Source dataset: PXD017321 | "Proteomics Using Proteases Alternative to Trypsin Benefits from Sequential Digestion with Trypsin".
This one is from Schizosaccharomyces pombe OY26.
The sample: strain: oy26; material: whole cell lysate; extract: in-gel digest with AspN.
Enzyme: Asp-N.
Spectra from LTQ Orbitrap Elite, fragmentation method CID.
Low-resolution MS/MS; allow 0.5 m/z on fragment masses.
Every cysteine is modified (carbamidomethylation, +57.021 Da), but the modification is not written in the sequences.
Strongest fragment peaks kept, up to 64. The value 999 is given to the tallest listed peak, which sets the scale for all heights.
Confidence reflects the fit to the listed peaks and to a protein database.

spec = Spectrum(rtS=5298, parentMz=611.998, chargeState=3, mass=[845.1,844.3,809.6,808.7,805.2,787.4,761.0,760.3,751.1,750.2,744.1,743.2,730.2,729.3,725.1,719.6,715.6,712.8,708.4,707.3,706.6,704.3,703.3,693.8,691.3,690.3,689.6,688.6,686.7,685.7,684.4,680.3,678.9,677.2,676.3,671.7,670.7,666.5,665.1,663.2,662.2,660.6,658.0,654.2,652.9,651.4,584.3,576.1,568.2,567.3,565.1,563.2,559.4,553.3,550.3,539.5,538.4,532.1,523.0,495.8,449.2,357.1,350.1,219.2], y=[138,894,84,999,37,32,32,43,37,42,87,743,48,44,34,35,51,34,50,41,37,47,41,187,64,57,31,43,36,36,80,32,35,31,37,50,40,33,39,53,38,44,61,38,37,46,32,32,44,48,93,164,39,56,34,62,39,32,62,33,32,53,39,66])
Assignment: DKAPYKNVIVSGLVMAE
Posterior probability: 0.99
Next best: nothing close
PTMs: none | Molecular formula: C82H136N20O25S | Share of listed intensity explained: 57% | Bond coverage: 5 of 16 | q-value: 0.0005 | Organism: Schizosaccharomyces pombe | Neutral mass: 1832.972 Da
Annotated peaks: y2 at 219.2, y3 at 350.1, y4 at 449.2, b10^2 at 565.1, b13^2 at 693.8, b14^2 at 743.2, b15^2 at 808.7, b16^2 at 844.3, b16^3 at 563.2, b13-H2O^2 at 684.4